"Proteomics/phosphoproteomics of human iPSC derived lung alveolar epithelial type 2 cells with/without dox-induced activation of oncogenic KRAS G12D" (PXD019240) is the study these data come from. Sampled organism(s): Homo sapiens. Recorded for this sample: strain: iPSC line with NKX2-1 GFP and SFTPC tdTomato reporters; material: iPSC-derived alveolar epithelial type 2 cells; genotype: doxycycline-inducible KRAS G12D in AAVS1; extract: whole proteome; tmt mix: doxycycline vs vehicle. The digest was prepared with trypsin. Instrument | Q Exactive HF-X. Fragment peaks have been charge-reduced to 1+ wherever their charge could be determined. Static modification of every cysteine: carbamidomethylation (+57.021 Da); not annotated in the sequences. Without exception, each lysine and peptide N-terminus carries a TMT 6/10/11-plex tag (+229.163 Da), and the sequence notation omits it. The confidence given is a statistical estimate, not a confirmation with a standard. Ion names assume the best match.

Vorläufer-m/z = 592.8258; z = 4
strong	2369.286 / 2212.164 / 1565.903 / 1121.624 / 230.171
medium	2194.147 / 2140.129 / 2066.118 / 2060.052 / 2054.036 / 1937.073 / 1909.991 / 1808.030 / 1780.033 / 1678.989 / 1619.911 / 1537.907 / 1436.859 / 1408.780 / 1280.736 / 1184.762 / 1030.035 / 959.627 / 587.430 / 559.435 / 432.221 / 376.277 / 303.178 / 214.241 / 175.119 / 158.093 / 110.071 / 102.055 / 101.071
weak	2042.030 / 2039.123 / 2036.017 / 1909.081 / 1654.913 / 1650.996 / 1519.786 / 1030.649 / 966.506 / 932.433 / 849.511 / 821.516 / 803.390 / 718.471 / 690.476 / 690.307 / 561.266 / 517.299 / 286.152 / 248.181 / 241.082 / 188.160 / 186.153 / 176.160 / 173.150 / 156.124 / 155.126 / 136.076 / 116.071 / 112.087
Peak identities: 101.071 = Imm-Q; 102.055 = Imm-E; 112.087 = Imm-R-NH3; 158.093 = y1-NH3+; 175.119 = y1+; 230.171 = intact tag; 286.152 = y2-NH3+; 303.178 = y2+; 432.221 = y3+; 559.435 = a1+; 561.266 = y4+; 587.430 = b1+; 690.307 = y5+; 690.476 = a2+; 718.471 = b2+; 803.390 = y6+; 821.516 = a3+; 849.511 = b3+; 932.433 = y7+; 1436.859 = b6+; 1519.786 = y10+; 1537.907 = a7+; 1565.903 = b7+; 1650.996 = a8+; 1678.989 = b8+; 1780.033 = a9+; 1808.030 = b9+; 1909.081 = a10+; 1937.073 = b10+; 2066.118 = b11+
Likeliest peptide: KMMTKEELEEEQR - high
Modifications: only the fixed ones
Molecular formula: C92[13C]12H177N22[15N]3O32S2
Precursor error: -0.2 ppm
Explained intensity: 41%
Backbone bonds with an ion: 10 of 12
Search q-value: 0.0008